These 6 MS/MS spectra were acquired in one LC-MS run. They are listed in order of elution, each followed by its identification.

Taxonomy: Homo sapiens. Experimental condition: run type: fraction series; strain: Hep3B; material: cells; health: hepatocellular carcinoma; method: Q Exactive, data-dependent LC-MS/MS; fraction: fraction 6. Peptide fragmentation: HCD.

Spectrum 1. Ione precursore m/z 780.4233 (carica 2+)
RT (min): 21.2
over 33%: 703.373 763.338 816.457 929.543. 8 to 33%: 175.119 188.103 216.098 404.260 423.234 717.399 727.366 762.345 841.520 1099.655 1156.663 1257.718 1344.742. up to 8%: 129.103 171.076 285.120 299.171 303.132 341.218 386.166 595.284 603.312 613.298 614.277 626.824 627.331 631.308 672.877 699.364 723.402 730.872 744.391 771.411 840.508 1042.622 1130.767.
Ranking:
  NTSTGGLLLPSDTKR [99%]
Modified residues: none | Matched intensity: 75% | Cleavages seen: 11 of 14
Fragment matches: 175.119 is y1; 404.260 is y3; 703.373 is y6; 816.457 is y7; 929.543 is y8; 1042.622 is y9; 1099.655 is y10; 1156.663 is y11; 1257.718 is y12; 1344.742 is y13; 672.877 is y13++; 723.402 is y14++; 216.098 is b2; 303.132 is b3; 631.308 is b7; 744.391 is b8; 285.120 is b3-H2O; 386.166 is b4-H2O; 613.298 is b7-H2O; 614.277 is b7-NH3; 727.366 is b8-NH3; 188.103 is a2; 603.312 is a7; 771.411 is precursor-H2O++; 341.218 is GGLL internal

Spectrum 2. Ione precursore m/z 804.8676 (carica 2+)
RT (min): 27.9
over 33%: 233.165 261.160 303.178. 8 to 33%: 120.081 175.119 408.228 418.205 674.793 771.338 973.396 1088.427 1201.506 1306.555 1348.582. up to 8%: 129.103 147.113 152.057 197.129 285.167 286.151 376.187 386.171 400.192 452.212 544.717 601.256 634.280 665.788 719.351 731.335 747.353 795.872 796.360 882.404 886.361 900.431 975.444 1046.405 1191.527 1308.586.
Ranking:
  FIFIDSDHTDN[Deamidated]QR [99%]
Modified residues: deamidation on N11 | Matched intensity: 91% | Cleavages seen: 11 of 12
Fragment matches: 175.119 is y1; 303.178 is y2; 418.205 is y3; 634.280 is y5; 771.338 is y6; 386.171 is y6++; 886.361 is y7; 973.396 is y8; 1088.427 is y9; 544.717 is y9++; 1201.506 is y10; 601.256 is y10++; 1348.582 is y11; 674.793 is y11++; 731.335 is y12++; 261.160 is b2; 408.228 is b3; 1191.527 is b10; 1306.555 is b11; 285.167 is y2-H2O; 286.151 is y2-NH3; 400.192 is y3-H2O; 665.788 is y11-H2O++; 233.165 is a2; 795.872 is precursor-H2O++; 796.360 is precursor-NH3++; 376.187 is FID internal; 120.081 is immonium F

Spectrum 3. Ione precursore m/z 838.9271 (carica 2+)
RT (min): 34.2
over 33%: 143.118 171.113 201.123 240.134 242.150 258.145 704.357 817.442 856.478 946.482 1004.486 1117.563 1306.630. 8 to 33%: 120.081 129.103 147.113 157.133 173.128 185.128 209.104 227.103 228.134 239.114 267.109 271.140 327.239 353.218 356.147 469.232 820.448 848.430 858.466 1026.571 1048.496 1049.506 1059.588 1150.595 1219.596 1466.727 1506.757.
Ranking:
  AVSISC[Carbamidomethyl]LELSNNLEK [99%]
Modified residues: carbamidomethylation on C6 | Matched intensity: 51% | Cleavages seen: 8 of 14
Fragment matches: 147.113 is y1; 704.357 is y6; 817.442 is y7; 946.482 is y8; 1219.596 is y10; 1306.630 is y11; 1506.757 is y13; 171.113 is b2; 258.145 is b3; 129.103 is y1-H2O; 240.134 is b3-H2O; 353.218 is b4-H2O; 143.118 is a2; 173.128 is SI-CO internal; 201.123 is SI internal; 228.134 is NL internal

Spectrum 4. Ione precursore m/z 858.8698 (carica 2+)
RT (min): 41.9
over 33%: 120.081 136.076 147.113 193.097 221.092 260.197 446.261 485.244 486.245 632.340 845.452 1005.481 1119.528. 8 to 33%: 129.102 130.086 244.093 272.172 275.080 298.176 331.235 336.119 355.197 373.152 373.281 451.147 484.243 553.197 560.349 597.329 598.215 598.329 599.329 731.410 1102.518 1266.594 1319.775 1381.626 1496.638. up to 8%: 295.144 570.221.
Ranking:
  GYDDFNC[Carbamidomethyl]NVWDALK [99%]
Modified residues: carbamidomethylation on C7 | Matched intensity: 71% | Cleavages seen: 12 of 13
Fragment matches: 147.113 is y1; 260.197 is y2; 331.235 is y3; 446.261 is y4; 632.340 is y5; 731.410 is y6; 845.452 is y7; 1005.481 is y8; 1119.528 is y9; 1266.594 is y10; 1381.626 is y11; 1496.638 is y12; 221.092 is b2; 336.119 is b3; 451.147 is b4; 598.215 is b5; 129.102 is y1-H2O; 130.086 is y1-NH3; 193.097 is a2; 570.221 is a5; 275.080 is NC[Carbamidomethyl] internal; 373.152 is WDA internal; 120.081 is immonium F; 136.076 is immonium Y

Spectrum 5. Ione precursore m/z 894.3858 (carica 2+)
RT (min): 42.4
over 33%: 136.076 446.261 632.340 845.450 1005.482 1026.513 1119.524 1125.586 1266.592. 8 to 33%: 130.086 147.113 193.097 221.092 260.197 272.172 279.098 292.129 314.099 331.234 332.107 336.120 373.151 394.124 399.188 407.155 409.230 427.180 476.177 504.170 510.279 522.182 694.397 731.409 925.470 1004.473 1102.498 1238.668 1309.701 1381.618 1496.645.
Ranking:
  AGYDDFNC[Carbamidomethyl]NVWDALK [99%]
Modified residues: carbamidomethylation on C8 | Matched intensity: 74% | Cleavages seen: 12 of 14
Fragment matches: 147.113 is y1; 260.197 is y2; 331.234 is y3; 446.261 is y4; 632.340 is y5; 731.409 is y6; 845.450 is y7; 1005.482 is y8; 1119.524 is y9; 1266.592 is y10; 1381.618 is y11; 1496.645 is y12; 292.129 is b3; 407.155 is b4; 522.182 is b5; 130.086 is y1-NH3; 1102.498 is y9-NH3; 504.170 is b5-H2O; 193.097 is GY-CO internal; 221.092 is GY internal; 279.098 is YD internal; 336.120 is GYD internal; 373.151 is WDA internal; 394.124 is YDD internal; 136.076 is immonium Y
Likely interfering peptide: EDSLEVSSFC[Carbamidomethyl]SEALVTC[Carbamidomethyl]AALTHPR, charge 3, m/z 893.75; its peaks: 272.172 is y2; 332.107 is b3; 409.230 is y3; 510.279 is y4; 694.397 is y6; 925.470 is y8; 1026.513 is y9; 1125.586 is y10; 1238.668 is y11; 1309.701 is y12

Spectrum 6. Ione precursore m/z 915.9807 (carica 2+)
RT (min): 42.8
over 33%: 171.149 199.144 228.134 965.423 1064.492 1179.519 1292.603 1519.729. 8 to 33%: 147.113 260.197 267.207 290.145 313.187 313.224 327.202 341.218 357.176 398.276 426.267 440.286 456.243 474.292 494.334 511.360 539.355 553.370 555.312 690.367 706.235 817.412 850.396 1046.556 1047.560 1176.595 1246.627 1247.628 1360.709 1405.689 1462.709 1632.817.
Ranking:
  VVIGGLLDVDC[Carbamidomethyl]SEDVIK [99%]
Modified residues: carbamidomethylation on C11 | Matched intensity: 77% | Cleavages seen: 13 of 16
Fragment matches: 147.113 is y1; 260.197 is y2; 474.292 is y4; 690.367 is y6; 850.396 is y7; 965.423 is y8; 1064.492 is y9; 1179.519 is y10; 1292.603 is y11; 1405.689 is y12; 1462.709 is y13; 1519.729 is y14; 1632.817 is y15; 199.144 is b2; 426.267 is b5; 539.355 is b6; 171.149 is a2; 398.276 is a5; 511.360 is a6; 228.134 is IGG internal; 327.202 is VIGG internal; 341.218 is IGGL internal